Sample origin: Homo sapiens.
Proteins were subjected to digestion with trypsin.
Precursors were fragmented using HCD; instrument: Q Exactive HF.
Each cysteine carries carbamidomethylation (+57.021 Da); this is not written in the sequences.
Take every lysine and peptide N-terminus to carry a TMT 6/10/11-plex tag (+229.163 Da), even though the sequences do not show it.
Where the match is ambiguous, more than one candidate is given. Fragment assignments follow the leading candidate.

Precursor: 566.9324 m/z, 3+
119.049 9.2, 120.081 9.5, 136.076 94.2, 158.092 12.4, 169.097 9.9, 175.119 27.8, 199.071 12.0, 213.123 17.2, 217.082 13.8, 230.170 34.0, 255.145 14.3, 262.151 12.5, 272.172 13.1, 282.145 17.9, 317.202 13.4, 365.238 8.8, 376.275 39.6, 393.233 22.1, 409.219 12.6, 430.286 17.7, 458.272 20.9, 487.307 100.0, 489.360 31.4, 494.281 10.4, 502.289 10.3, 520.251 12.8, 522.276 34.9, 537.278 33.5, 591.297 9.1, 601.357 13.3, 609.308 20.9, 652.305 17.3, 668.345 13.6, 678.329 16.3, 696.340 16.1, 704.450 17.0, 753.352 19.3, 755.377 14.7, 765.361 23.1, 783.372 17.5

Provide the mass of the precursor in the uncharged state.
The expression (m/z − 1.00728) × 3 evaluates to 1697.775 Da.

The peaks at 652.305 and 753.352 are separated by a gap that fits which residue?
Delta = 101.047; match: threonine (T) (residue mass 101.048).

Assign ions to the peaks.
y1 175.119; y2 262.151; y3 409.219; y4 537.278; y5 652.305; y6 753.352; b1 393.233; b2 522.276; b3 609.308; b4 696.340; b5 783.372; y1-NH3 158.092; y4-NH3 520.251; b3-H2O 591.297; b4-H2O 678.329; b5-H2O 765.361; a1 365.238; a2 494.281; a4 668.345; a5 755.377; int(ES-H2O) 199.071; int(ES) 217.082; imm F 120.081; imm Y 136.076; intact tag 230.170

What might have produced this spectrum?
YESSSYTDQFSR
How sure: 99%
Competing matches: none

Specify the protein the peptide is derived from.
Tight junction protein 1 (TJP1, Q07157), residues 1061 to 1072.

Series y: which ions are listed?
y1, y2, y3, y4, y5 and y6.